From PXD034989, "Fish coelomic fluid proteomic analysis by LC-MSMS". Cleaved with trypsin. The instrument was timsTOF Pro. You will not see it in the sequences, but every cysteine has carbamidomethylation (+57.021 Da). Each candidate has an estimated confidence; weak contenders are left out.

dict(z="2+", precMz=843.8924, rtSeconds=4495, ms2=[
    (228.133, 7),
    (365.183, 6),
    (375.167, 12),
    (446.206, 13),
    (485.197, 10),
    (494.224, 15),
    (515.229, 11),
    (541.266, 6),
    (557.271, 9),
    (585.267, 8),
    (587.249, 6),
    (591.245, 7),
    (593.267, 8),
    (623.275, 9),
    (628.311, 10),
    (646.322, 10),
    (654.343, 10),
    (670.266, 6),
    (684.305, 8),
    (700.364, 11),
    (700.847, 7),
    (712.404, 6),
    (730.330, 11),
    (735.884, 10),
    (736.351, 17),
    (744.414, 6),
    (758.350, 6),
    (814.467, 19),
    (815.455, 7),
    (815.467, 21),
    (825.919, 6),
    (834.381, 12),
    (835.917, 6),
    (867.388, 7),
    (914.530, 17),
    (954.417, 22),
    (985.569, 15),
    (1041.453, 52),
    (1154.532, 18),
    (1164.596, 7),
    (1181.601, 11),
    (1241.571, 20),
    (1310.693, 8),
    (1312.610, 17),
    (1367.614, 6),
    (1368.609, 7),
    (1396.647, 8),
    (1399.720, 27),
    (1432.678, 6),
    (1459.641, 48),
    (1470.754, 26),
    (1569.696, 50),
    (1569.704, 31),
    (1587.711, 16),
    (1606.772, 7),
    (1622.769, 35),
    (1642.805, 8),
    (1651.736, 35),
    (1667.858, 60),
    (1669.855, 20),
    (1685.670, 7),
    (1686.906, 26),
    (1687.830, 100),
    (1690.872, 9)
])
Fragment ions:
  365.183 y3
  494.224 y4
  623.275 y5
  736.351 y6
  867.388 y7
  954.417 y8
  1041.453 y9
  1154.532 y10
  1241.571 y11
  1312.610 y12
  1459.641 y13
  730.330 y13++
  1587.711 y14
  228.133 b2
  375.167 b3
  446.206 b4
  646.322 b6
  1569.696 y14-H2O
  515.229 b5-H2O
  628.311 b6-H2O
Sequence: VQM[+15.9949]ASLSSMLEEMSK, very high, 99%
Mods: oxidation on M3 | Molecular formula: C68H119N17O26S3 | Precursor error: +1.7 ppm | Intensity explained: 36% | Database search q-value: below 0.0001 | From protein: Angiopoietin-related protein 7 (LOC113107855, A0A6P6Q046) | Neutral mass: 1685.770 Da | Order not shown by the fragments: M13-K15